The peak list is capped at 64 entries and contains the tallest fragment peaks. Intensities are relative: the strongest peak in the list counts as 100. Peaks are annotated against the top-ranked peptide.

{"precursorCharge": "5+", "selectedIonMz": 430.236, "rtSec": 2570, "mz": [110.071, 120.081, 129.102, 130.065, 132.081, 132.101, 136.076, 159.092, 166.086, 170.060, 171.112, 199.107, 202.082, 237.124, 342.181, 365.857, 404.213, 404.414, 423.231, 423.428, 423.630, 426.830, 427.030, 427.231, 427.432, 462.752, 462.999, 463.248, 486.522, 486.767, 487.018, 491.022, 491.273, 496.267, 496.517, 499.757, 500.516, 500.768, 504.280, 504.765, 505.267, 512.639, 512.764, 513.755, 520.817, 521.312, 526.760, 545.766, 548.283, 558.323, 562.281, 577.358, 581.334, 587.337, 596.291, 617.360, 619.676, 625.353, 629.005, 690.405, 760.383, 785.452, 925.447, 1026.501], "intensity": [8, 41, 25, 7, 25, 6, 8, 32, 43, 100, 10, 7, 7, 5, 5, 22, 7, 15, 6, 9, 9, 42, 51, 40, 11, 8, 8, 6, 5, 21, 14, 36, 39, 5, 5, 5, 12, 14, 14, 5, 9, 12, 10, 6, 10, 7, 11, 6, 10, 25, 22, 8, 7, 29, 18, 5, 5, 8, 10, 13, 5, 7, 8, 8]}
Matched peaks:
* 132.101 = y1 +L
* 504.280 = y4 +ERS
* 617.360 = y5 +L
* 785.452 = y7 +PA
* 520.817 = y9++ +VR
* 577.358 = y10++ +L
* 690.405 = y12++ +PE
* 512.639 = y13+++ +R
* 558.323 = y14+++ +H
* 587.337 = y15+++ +S
* 625.353 = y16+++ +N
* 545.766 = b9-NH3++
* 426.830 = precursor-NH3^5
* 110.071 = immonium H
* 159.092 = immonium W
* 427.030 = precursor-NH3^5 13C
* 427.231 = precursor-NH3^5 13C2
* 427.432 = precursor-NH3^5 13C3
Putative IDs:
- WSNSHRPELVRPALERSL: 99%
Modified residues: none
Elemental formula: C94H151N31O27
Share of listed intensity explained: 33%
Protein match: Aldo-keto reductase family 1 member C2 (AKR1C2, P52895)
Protein positions: 86-103
Residues whose order the peaks leave open: W1-S2, P7-E8, V10-R11, P12-A13, E15-S17

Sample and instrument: The study covers Escherichia coli and Homo sapiens. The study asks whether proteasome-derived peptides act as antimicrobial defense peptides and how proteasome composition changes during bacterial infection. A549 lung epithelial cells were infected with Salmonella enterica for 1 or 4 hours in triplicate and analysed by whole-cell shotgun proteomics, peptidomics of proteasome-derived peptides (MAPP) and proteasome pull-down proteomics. The sample: strain: A549; material: cells. These peptides were analyzed without prior protease digestion. Note that the data were acquired on Orbitrap Exploris 480 with HCD fragmentation.